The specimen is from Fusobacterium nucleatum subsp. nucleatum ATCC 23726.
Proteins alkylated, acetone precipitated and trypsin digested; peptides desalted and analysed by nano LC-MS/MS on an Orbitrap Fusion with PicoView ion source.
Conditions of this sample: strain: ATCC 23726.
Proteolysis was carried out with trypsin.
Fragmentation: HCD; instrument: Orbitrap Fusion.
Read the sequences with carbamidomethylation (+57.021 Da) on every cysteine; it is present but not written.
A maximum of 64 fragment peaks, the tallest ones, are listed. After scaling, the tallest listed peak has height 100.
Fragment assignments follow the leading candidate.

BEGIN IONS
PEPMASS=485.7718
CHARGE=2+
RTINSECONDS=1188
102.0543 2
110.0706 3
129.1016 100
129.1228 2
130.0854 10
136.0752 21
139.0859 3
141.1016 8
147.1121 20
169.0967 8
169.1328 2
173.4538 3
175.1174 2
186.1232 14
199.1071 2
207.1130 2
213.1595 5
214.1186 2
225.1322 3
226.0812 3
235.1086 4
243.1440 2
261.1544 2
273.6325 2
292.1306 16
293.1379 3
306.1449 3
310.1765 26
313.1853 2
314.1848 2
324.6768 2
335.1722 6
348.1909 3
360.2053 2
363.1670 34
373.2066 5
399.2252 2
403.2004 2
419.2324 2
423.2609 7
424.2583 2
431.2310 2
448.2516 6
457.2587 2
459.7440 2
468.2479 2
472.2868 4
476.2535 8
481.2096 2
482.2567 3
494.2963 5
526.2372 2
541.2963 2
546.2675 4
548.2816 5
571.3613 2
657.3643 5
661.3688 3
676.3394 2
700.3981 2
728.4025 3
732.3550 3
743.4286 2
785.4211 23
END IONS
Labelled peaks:
147.1121 → y1
310.1765 → y2
423.2609 → y3
494.2963 → y4
657.3643 → y5
728.4025 → y6
785.4211 → y7
457.2587 → y8 2+
186.1232 → b2
243.1440 → b3
314.1848 → b4
548.2816 → b6
661.3688 → b7
129.1016 → y1-H2O
130.0854 → y1-NH3
169.0967 → b2-NH3
225.1322 → b3-H2O
292.1306 → GAY internal
306.1449 → AYA internal
348.1909 → YAI internal
363.1670 → GAYA internal
419.2324 → AYAI internal
136.0752 → immonium Y
Candidates:
1. GKGAYAIYK 0.99
Modifications: none | Elemental formula: C46H71N11O12 | Monoisotopic mass: 969.5284 Da | Precursor mass error: +0.7 ppm | Explained intensity: 73% | Cleavages seen: 8 of 8 | Precursor neutral mass: 969.529 Da